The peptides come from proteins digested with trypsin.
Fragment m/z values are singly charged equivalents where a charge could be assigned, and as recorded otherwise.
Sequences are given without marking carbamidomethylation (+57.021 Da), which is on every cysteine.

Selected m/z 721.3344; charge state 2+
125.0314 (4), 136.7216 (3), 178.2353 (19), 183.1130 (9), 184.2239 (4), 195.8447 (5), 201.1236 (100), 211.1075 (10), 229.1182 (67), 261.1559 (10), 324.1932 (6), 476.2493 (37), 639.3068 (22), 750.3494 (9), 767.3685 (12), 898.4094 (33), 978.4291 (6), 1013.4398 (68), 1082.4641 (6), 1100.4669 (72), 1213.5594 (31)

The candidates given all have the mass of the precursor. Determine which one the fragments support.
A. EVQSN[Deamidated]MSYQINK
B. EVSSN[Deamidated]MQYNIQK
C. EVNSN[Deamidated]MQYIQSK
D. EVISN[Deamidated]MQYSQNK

The answer is D. Series b and y, matched ions: 3 for A, 2 for B, 2 for C and 9 for D.

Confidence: near certain
Peaks accounted for:
261.16 y2+
476.25 y4+
639.31 y5+
767.37 y6+
898.41 y7+
1013.44 y8+
1100.47 y9+
1213.56 y10+
229.12 b2+
750.35 y6-NH3+
1082.46 y9-H2O+
211.11 b2-H2O+
324.19 b3-H2O+
201.12 a2+